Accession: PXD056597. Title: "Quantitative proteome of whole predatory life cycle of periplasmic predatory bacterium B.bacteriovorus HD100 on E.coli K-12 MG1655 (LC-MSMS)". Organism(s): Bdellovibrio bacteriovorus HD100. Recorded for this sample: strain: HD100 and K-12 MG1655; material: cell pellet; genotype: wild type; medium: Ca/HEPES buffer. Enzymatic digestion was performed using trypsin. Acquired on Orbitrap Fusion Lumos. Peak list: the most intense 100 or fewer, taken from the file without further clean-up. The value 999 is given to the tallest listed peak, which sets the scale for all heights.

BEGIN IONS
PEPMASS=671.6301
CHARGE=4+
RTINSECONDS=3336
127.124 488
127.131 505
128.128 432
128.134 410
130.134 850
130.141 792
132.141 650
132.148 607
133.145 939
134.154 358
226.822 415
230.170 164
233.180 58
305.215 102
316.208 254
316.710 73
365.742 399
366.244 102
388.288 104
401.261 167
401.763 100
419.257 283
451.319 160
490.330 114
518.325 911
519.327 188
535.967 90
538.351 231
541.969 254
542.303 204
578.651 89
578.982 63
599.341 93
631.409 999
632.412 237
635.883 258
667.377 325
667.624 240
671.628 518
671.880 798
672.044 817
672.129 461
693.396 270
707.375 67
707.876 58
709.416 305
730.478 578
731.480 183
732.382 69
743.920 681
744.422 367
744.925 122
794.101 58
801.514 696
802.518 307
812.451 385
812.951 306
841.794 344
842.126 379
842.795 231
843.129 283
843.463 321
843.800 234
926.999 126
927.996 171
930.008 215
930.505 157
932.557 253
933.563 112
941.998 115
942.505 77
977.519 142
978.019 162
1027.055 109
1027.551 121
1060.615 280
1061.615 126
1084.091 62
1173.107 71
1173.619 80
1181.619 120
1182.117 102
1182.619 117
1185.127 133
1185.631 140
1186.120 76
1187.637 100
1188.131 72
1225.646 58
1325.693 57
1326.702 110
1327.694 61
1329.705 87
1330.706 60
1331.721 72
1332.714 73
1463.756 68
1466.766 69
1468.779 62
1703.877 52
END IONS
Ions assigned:
* 451.319 = y1 +K[+304.2071]
* 538.351 = y2 +S
* 709.416 = y4 +GN
* 635.883 = y6++ +K[+304.2071]E
* 693.396 = y7++ +D
* 743.920 = y8++ +T
* 812.451 = y9++ +H
* 541.969 = y9+++
* 941.998 = y11++ +MQ
* 977.519 = y12++ +A
* 1027.055 = y13++ +V
* 542.303 = y14++++ +I
* 419.257 = b1 +[+304.2071]-N
* 518.325 = b2 +V
* 631.409 = b3 +I
* 730.478 = b4 +V
* 801.514 = b5 +A
* 932.557 = b6 +M
* 1060.615 = b7 +Q
* 599.341 = b8++ +H
* 707.375 = b10++ +TD
* 490.330 = a2
* 667.377 = parent-NH3++++
* 671.628 = parent++++
* 305.215 = cleaved tag
* 127.124 = reporter
* 127.131 = reporter
* 128.128 = reporter
* 128.134 = reporter
* 130.134 = reporter
* 130.141 = reporter
* 132.141 = reporter
* 132.148 = reporter
* 133.145 = reporter
* 134.154 = reporter
* 519.327 = b2 isotope
* 632.412 = b3 isotope
* 667.624 = parent-NH3++++ isotope
* 671.880 = parent++++ isotope
* 672.129 = parent++++ 2nd isotope
* 707.876 = b10++ isotope
* 731.480 = b4 isotope
* 744.422 = y8++ isotope
* 744.925 = y8++ 2nd isotope
* 802.518 = b5 isotope
* 812.951 = y9++ isotope
* 933.563 = b6 isotope
* 942.505 = y11++ isotope
* 978.019 = y12++ isotope
* 1027.551 = y13++ isotope
* 1061.615 = b7 isotope
Possible sequences:
1. [+304.2071]-NVIVAMQHTDK[+304.2071]EGNSK[+304.2071]: 0.99
Modified residues: a TMTpro tag on the N-terminus, a TMTpro tag on K11 and a TMTpro tag on K16; Theoretical neutral mass: 2682.4945 Da; Stretches of unproven order: K11-E12, G13-N14